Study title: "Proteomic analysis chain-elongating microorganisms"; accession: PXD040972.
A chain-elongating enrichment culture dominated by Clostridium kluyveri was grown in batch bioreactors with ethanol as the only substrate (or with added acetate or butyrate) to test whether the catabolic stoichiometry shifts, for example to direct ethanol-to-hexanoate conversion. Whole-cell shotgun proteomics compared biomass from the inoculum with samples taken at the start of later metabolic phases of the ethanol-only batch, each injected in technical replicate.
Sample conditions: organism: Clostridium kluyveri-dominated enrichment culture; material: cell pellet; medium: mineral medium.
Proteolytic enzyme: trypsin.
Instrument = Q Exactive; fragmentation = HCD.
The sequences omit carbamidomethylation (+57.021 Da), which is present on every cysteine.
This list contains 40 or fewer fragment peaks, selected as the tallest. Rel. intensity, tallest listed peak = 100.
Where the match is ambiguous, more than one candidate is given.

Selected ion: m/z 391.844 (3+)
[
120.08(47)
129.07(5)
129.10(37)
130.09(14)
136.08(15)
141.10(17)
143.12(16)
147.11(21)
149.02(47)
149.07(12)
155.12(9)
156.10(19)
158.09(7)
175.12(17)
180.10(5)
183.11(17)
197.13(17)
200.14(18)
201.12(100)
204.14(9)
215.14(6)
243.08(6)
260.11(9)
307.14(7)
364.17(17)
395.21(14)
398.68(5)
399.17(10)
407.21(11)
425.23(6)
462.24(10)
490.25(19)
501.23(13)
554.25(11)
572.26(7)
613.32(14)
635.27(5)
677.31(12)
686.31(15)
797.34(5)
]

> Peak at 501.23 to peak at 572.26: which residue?
The spacing of 71.03 matches alanine (A), whose residue mass is 71.04.

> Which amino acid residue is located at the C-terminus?
Lysine, symbol K.

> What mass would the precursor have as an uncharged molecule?
Result 1172.510 Da; calc: (m/z − 1.00728) × 3.

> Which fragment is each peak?
y(1)	147.11
y(2)	307.14
y(3)	364.17
y(4)	501.23
y(5)	572.26
y(6)	686.31
y(1)-H2O	129.10
y(1)-NH3	130.09
y(7)-NH3	797.34
y(7)-NH3²⁺	399.17
a(2)	201.12

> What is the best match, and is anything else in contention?
DIMQNAHGCK
ID confidence: 99%

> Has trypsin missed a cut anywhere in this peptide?
Zero missed sites.

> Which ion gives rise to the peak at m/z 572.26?
m/z 572.26 is identified as y(5), representing the last 5 residues (AHGCK), charge 1+.